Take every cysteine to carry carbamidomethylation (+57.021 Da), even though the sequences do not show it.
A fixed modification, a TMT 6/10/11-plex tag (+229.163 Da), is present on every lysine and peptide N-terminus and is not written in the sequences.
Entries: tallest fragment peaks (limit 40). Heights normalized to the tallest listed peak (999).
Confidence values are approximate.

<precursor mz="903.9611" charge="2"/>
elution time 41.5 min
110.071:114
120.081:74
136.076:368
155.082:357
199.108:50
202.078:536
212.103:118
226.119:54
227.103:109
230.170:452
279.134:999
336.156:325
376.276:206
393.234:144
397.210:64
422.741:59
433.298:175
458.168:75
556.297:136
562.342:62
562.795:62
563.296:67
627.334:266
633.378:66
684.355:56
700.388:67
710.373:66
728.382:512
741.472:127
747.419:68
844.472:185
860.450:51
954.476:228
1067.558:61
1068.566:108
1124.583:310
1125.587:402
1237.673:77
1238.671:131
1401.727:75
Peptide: YYATPELGLYAGPY [99%]
Modifications: only the fixed ones; Elemental formula: C85[13C]4H124N15[15N]O24; Calculated mass: 1805.9079 Da; Error: -0.1 ppm; Share of listed intensity explained: 68%; Backbone bonds with an ion: 10 of 13; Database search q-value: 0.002; Order not fixed by the main ion series: P5-E6, Y10-A11, P13-Y14
Annotated peaks:
Y immonium 136.076
internal GP 155.082
internal TP 199.108
internal AGP 226.119
internal PE 227.103
whole tag 230.170
y2+ 279.134
y3+ 336.156
b1+ 393.234
internal PELG 397.210
b2+ 556.297
b3+ 627.334
a4+ 700.388
b4-H2O+ 710.373
b4+ 728.382
b6+ 954.476
b7+ 1067.558
b8+ 1124.583
b8+ iso1 1125.587
b9+ 1237.673

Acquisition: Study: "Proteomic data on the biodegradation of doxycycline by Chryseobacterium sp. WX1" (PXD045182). Species sampled: Chryseobacterium sp. P567. The sample: strain: WX1; material: cells; time: 24 h; medium: doxycycline degradation medium. Proteolysis: trypsin. The fragmentation method was HCD, and the measurements were made on Orbitrap Exploris 480.